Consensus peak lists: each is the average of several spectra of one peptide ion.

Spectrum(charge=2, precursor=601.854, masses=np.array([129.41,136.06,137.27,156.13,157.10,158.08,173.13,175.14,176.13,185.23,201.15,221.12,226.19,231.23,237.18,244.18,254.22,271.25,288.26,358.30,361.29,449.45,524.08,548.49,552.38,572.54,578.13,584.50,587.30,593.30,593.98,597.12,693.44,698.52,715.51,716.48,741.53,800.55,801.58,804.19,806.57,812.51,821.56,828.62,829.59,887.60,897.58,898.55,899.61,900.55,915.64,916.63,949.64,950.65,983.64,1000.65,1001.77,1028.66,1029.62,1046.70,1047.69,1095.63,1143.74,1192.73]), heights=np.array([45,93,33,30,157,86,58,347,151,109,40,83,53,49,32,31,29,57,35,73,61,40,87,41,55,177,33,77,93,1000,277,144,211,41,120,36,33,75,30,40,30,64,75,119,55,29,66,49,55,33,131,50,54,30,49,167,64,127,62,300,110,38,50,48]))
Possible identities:
#1 RPQGLYISLR, 99%
Elemental formula: C54H91N17O14
Explained intensity: 58%
Stretches of unproven order: G4-L5
Annotation:
| m/z | ion |
|---|---|
| 175.14 | y1 |
| 288.26 | y2 |
| 821.56 | y7 |
| 949.64 | y8 |
| 1046.70 | y9 |
| 524.08 | y9(2+) |
| 254.22 | b2 |
| 552.38 | b5 |
| 715.51 | b6 |
| 828.62 | b7 |
| 915.64 | b8 |
| 1028.66 | b9 |
| 157.10 | y1-18 |
| 271.25 | y2-17 |
| 237.18 | b2-17 |
| 698.52 | b6-17 |
| 897.58 | b8-18 |
| 226.19 | a2 |
| 800.55 | a7 |
| 887.60 | a8 |
| 1000.65 | a9 |
| 593.30 | precursor-18(2+) |
| 136.06 | Y immonium |
| 716.48 | b6 isotope |
| 829.59 | b7 isotope |
| 916.63 | b8 isotope |
| 950.65 | y8 isotope |
| 1047.69 | y9 isotope |

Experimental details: Material from Zea mays was analysed. The experiment used HCD for fragmentation. The fragment scans are low resolution (about ±0.5 m/z).